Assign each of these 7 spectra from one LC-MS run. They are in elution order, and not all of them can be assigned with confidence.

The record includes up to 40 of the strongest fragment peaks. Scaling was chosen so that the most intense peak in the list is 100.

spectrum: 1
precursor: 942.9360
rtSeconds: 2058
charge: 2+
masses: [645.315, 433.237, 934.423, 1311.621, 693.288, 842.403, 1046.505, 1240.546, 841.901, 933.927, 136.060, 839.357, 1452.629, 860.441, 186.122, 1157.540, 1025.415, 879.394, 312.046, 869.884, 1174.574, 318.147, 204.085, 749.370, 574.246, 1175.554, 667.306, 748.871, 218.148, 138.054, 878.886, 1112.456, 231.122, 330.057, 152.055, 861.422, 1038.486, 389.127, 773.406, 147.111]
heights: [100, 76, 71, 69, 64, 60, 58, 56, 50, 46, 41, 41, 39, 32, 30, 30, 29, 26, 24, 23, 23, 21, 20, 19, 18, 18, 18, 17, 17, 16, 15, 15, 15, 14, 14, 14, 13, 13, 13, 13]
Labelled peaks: y6 645.32, y4 433.24, precursor-NH3^2+ 934.42, y12 1311.62, b7-H2O 693.29, y16^2+ M+1 842.40, y10 1046.51, b12 1240.55, y16^2+ 841.90, precursor-H2O^2+ 933.93, b8 839.36, b14 1452.63, y8 860.44, internal-GK 186.12, y11-NH3 1157.54, b10 1025.42, b17^2+ 869.88, y14^2+ M+1 749.37, b6 574.25, y14^2+ 748.87, y2 218.15, b11 1112.46, b4 389.13, y7 773.41, y1 147.11
ID: SDGEGKHQGESKPDSQAK, high, 99%
Chemical formula: C75H121N25O32 | Calculated mass: 1883.8609 Da | Precursor error: -1.9 ppm | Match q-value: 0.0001 | Measured neutral mass: 1883.857 Da | Residues whose order the peaks leave open: S1-D2, G3-E4, G5-K6, H7-Q8, G9-E10, P13-D14, S15-Q16

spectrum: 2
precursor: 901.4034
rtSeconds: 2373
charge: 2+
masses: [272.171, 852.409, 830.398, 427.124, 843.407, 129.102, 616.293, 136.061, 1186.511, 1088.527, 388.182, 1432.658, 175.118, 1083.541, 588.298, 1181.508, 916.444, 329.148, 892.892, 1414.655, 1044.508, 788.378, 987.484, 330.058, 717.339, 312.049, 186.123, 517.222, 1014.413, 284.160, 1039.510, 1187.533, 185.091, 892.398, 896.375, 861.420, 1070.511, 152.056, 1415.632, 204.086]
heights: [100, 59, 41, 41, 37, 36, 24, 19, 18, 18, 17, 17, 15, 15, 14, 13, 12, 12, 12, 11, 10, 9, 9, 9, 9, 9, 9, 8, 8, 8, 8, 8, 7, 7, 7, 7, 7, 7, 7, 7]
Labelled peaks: y2 272.17, precursor-H3PO4^2+ 852.41, internal-TGTS(ph) 427.12, b6 616.29, y12 1186.51, y12-H3PO4 1088.53, b4 388.18, b16-H3PO4 1432.66, y1 175.12, a6 588.30, y10-H3PO4 916.44, precursor-NH3^2+ 892.89, b8 788.38, y11-H3PO4 987.48, b7 717.34, b2 186.12, b5 517.22, y10 1014.41, precursor-H2O^2+ 892.40
ID: KGSDEVTASSAATGTS(ph)PR, medium, 75% / KGSDEVTASS(ph)AATGTSPR, very low, 5% / KGSDEVTAS(ph)SAATGTSPR, very low, 5%
Measured neutral mass: 1800.792 Da

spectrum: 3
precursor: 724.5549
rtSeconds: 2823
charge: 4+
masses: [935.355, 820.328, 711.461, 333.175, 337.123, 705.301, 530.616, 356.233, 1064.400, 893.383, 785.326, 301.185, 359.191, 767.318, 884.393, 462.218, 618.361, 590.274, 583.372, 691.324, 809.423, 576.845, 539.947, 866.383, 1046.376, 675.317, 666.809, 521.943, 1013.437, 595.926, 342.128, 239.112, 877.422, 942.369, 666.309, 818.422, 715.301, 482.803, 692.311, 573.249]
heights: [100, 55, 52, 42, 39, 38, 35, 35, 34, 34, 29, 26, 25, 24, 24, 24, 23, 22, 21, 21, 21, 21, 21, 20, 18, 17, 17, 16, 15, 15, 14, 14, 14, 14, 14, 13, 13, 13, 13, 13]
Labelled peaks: y8 935.36, y7 820.33, b6 711.46, y3 333.18, y6 705.30, b6^2+ 356.23, y9 1064.40, y4 462.22, b12-H3PO4^2+ 618.36, y5 590.27, b11^2+ 576.85, b9^2+ 482.80, y5-NH3 573.25
ID: RKNLAKPGVTST(ph)SDS(ph)EEDDDQEGEK, very low, 25% / RKNLAKPGVTST(ph)S(ph)DSEEDDDQEGEK, very low, 20% / RKNLAKPGVTSTS(ph)DS(ph)EEDDDQEGEK, very low, 10% / RKNLAKPGVTS(ph)TS(ph)DSEEDDDQEGEK, very low, 10%
Measured neutral mass: 2894.190 Da

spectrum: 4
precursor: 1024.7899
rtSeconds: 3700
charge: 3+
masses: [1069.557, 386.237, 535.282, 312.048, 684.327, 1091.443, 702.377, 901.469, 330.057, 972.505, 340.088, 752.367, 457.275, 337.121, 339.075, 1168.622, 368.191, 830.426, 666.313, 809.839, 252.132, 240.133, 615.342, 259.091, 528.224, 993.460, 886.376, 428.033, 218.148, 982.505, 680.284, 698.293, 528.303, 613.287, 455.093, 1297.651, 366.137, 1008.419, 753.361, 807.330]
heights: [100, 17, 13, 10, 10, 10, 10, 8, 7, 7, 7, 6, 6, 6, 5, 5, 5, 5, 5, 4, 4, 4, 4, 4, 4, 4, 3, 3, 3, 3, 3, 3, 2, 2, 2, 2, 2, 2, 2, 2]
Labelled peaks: y12 1069.56, y4 386.24, y12^2+ 535.28, b11-H3PO4 1091.44, y8 702.38, y10 901.47, y11 972.51, b3 340.09, y5 457.28, y13 1168.62, internal-PAAQ 368.19, y9 830.43, b16-H3PO4^2+ 809.84, internal-PAA 240.13, y7 615.34, internal-EE 259.09, internal-PATEE 528.22, y2 218.15
ID: SAT(ph)PATDGRAT(ph)PATEESTVPAAQSSAAPAAK, low, 40% / S(ph)ATPATDGRAT(ph)PATEESTVPAAQSSAAPAAK, very low, 30%
Measured neutral mass: 3071.348 Da

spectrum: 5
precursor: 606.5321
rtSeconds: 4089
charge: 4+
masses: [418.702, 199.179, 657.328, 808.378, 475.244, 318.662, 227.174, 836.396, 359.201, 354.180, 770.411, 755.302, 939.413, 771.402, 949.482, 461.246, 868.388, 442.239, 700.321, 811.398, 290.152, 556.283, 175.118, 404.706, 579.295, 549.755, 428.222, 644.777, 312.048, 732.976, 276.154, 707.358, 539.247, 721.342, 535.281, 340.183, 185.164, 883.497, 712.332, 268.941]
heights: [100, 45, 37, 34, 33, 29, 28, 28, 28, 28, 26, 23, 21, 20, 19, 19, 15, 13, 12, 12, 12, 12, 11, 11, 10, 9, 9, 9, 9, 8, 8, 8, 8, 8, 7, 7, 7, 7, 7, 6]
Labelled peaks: a2 199.18, y8 808.38, b2 227.17, y9 939.41, y1 175.12, internal-SSRP 428.22, y12^2+ 644.78, y20^3+ 732.98, b14^3+ 539.25, y7 721.34, y5 535.28
ID: ILVSSSRPQS(ph)PDHMSDASVSSR, low, 55% / ILVS(ph)SSRPQSPDHMSDASVSSR, very low, 15% / ILVSS(ph)SRPQSPDHMSDASVSSR, very low, 10% / ILVSSS(ph)RPQSPDHMSDASVSSR, very low, 10%
Measured neutral mass: 2422.099 Da

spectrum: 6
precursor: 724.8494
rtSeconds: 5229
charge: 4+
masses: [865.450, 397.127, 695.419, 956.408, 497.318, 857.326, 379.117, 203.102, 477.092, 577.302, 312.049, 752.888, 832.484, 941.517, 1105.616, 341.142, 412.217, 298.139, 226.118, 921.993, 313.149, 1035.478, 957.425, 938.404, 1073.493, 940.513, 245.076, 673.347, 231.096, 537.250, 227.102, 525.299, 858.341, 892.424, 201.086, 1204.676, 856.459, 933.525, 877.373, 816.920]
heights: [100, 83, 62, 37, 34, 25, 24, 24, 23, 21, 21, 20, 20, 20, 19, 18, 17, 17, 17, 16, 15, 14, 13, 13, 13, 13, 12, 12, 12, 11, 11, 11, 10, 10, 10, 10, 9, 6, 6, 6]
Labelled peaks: y16^2+ 865.45, y6 695.42, b9-H3PO4 956.41, y4 497.32, y16^3+ 577.30, y14^2+ 752.89, y7 832.48, y10 1105.62, internal-PQD 341.14, internal-PSQV 412.22, b3-H3PO4 298.14, internal-PQ 226.12, y17^2+ 921.99, internal-PSQ 313.15, internal-PSQVL 525.30, y11 1204.68, y8 933.53, y15^2+ 816.92
ID: S(ph)LDSC(cam)PSQVLPQDGQVTATHPTPPKR, medium, 65% / SLDSC(cam)PS(ph)QVLPQDGQVTATHPTPPKR, very low, 15% / SLDS(ph)C(cam)PSQVLPQDGQVTATHPTPPKR, very low, 10%
Measured neutral mass: 2895.368 Da

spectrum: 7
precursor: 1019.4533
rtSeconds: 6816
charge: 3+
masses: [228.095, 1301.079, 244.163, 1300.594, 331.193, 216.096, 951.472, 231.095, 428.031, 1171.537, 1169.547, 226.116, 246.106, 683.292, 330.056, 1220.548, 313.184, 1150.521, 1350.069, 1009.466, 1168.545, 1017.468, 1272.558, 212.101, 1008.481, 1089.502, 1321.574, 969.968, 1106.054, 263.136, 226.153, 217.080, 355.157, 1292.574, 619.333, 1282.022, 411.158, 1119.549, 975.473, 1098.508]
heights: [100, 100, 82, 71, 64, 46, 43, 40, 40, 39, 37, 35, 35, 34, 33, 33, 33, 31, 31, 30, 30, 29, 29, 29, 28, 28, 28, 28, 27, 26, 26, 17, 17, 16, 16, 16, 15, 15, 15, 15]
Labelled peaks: b3-H2O 228.10, y2 244.16, y24-H3PO4^2+ 1300.59, y3 331.19, b3 246.11, y3-H2O 313.18, y20-H3PO4^2+ 1089.50, y2-H2O 226.15
ID: STGLGSDYYELSDSRGNAQES(ph)LDTVSPK, very low, 25% / STGLGSDYYELSDSRGNAQESLDTVS(ph)PK, very low, 20%
Measured neutral mass: 3055.338 Da

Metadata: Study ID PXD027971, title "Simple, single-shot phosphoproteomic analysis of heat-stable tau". Species in the dataset: Macaca mulatta and Rattus norvegicus. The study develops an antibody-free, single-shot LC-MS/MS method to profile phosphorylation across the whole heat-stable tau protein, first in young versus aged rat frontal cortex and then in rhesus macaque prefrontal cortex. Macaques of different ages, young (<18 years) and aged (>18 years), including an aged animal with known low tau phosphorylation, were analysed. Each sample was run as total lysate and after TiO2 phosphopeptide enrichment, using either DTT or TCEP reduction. The proteins underwent trypsin digestion. Tandem mass spectra were obtained on Q Exactive.